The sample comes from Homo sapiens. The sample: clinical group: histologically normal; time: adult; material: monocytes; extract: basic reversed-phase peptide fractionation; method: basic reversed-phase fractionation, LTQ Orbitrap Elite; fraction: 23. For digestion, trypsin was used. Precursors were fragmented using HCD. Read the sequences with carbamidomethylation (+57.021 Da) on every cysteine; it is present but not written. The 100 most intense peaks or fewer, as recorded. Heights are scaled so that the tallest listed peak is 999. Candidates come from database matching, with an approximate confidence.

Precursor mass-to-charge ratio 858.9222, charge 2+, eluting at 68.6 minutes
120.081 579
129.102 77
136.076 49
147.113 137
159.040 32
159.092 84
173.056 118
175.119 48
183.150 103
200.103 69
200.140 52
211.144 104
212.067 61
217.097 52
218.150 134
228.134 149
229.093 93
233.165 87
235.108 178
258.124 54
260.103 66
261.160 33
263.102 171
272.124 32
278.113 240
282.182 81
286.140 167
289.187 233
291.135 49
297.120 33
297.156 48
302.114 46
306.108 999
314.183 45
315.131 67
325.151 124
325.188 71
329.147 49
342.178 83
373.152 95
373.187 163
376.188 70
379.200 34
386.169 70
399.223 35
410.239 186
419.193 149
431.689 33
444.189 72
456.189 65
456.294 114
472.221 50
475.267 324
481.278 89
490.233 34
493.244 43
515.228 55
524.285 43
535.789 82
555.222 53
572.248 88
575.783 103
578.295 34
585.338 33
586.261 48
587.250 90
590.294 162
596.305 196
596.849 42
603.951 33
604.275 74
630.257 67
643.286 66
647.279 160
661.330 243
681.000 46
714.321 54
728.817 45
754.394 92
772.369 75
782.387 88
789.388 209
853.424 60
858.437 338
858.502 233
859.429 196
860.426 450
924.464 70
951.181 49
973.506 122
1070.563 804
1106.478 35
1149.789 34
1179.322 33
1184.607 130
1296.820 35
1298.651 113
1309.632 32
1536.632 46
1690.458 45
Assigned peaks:
m/z 147.113: y1+ +K
m/z 218.150: y2+ +A
m/z 289.187: y3+ +A
m/z 475.267: y4+ +W
m/z 590.294: y5+ +D
m/z 661.330: y6+ +A
m/z 789.388: y7+ +Q
m/z 973.506: y9+ +LA
m/z 1070.563: y10+ +P
m/z 535.789: y10++
m/z 1184.607: y11+ +N
m/z 1298.651: y12+ +N
m/z 159.040: b1+ +[+43.0058]-N[+0.9840]
m/z 306.108: b2+ +F
m/z 419.193: b3+ +I
m/z 647.279: b5+ +NN
m/z 129.102: y1-H2O+
m/z 200.140: y2-H2O+
m/z 772.369: y7-NH3+
m/z 515.228: b4-H2O+
m/z 630.257: b5-NH3+
m/z 278.113: a2+
m/z 183.150: internal-PL-CO
m/z 200.103: internal-AQ
m/z 211.144: internal-PL
m/z 228.134: internal-IN
m/z 229.093: internal-NN
m/z 233.165: internal-FI-CO
m/z 258.124: internal-WA
m/z 261.160: internal-FI
m/z 282.182: internal-PLA
m/z 302.114: internal-DW
m/z 315.131: internal-QAD
m/z 325.188: internal-NPL
m/z 342.178: internal-INN
m/z 373.152: internal-ADW
m/z 386.169: internal-AQAD
m/z 410.239: internal-PLAQ
m/z 444.189: internal-ADWA
m/z 481.278: internal-PLAQA
m/z 596.305: internal-PLAQAD
m/z 120.081: Imm-F
m/z 159.092: Imm-W
What it could be:
#1 [+43.0058]-N[+0.9840]FINNPLAQADWAAK, probability 99%
Mods: carbamylation on the N-terminus and deamidation on N1 | Chemical formula: C77H113N21O24 | Calculated monoisotopic mass: 1715.8267 Da | Precursor mass error: +1.8 ppm | Share of listed intensity explained: 60% | Bonds covered: 13 of 14 | Source protein: Myosin-9 (MYH9, P35579) | Organism: Homo sapiens | Stretches of unproven order: L7-A8